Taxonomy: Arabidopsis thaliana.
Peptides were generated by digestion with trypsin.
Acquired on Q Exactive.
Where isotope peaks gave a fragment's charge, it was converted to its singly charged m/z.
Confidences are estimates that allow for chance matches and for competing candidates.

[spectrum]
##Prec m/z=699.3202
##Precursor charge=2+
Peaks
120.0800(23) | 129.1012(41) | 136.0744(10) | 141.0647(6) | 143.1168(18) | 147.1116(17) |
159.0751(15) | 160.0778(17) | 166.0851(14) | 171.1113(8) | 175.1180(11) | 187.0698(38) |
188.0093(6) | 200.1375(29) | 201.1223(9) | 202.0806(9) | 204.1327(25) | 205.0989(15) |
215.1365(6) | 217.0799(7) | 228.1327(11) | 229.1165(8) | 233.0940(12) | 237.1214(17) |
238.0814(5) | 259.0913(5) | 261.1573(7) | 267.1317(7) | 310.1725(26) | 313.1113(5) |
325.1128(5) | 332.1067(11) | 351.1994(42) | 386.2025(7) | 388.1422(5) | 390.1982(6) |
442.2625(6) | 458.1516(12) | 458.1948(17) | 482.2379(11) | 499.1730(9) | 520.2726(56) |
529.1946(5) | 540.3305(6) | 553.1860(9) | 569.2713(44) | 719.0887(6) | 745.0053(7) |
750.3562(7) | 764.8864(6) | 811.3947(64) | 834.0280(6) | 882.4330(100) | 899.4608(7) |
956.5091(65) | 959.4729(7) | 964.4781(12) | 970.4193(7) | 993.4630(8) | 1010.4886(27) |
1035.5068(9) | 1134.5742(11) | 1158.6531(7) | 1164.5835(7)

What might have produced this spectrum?
GESNQALESMFGK, probability 99%

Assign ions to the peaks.
- immonium F, 120.0800
- y1-H2O, 129.1012
- y1, 147.1116
- a2, 159.0751
- b2, 187.0698
- int. SN, 202.0806
- y2, 204.1327
- int. ES, 217.0799
- y3, 351.1994
- b4, 388.1422
- y4, 482.2379
- b5-NH3, 499.1730
- y5, 569.2713
- y7, 811.3947
- y8, 882.4330
- y9-NH3, 993.4630
- y9, 1010.4886